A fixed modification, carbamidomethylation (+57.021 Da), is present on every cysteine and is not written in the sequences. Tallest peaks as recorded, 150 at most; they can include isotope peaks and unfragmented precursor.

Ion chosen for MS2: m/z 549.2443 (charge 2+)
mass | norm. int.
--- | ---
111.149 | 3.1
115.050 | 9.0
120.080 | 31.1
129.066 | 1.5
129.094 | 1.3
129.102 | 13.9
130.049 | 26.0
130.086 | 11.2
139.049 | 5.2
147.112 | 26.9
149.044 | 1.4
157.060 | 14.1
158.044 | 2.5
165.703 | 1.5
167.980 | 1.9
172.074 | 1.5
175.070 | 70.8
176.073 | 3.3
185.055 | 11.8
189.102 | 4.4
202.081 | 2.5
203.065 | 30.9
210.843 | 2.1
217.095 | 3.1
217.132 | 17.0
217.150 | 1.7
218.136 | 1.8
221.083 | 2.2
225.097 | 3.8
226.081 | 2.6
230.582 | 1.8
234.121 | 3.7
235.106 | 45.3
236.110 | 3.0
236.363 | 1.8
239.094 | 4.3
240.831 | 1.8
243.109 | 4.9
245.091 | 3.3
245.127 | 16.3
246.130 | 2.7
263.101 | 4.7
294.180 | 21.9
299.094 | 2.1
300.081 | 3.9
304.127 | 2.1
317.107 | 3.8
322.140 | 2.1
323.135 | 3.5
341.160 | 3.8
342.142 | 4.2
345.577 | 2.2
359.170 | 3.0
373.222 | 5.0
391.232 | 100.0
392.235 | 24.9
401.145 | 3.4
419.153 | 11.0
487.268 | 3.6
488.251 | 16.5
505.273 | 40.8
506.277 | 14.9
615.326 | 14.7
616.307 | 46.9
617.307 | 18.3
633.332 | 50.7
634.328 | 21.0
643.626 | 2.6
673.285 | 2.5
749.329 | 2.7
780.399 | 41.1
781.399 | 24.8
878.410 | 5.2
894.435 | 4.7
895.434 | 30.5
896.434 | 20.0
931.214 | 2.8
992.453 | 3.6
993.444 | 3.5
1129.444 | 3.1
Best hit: DSN[Deamidated]FQNPFK
Reliability: fairly high
Chemical formula: C49H68N12O17
Mass error: -7.7 ppm
Intensity explained: 78%
Protein: Coiled-coil domain-containing protein 134 (CCDC134, Q9H6E4)
Position in protein: 175-183
Species: Homo sapiens
Measured neutral mass: 1096.474 Da
What each peak is: 147.112 -> y1, 294.180 -> y2, 391.232 -> y3, 505.273 -> y4, 633.332 -> y5, 780.399 -> y6, 895.434 -> y7, 203.065 -> b2, 129.102 -> y1-H2O, 130.086 -> y1-NH3, 373.222 -> y3-H2O, 487.268 -> y4-H2O, 488.251 -> y4-NH3, 616.307 -> y5-NH3, 185.055 -> b2-H2O, 300.081 -> b3-H2O, 175.070 -> a2, 217.132 -> int PF-CO, 235.106 -> int N[Deamidated]F-CO, 243.109 -> int QN, 245.127 -> int PF, 263.101 -> int N[Deamidated]F, 359.170 -> int NPF, 120.080 -> immonium F, 176.073 -> a2 isotope, 218.136 -> int PF-CO isotope, 236.110 -> int N[Deamidated]F-CO isotope, 246.130 -> int PF isotope, 392.235 -> y3 isotope, 506.277 -> y4 isotope, 617.307 -> y5-NH3 isotope, 781.399 -> y6 isotope, 896.434 -> y7 isotope

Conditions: Sample species: Homo sapiens. Cleavage enzyme: trypsin. Ion dissociation was performed by HCD.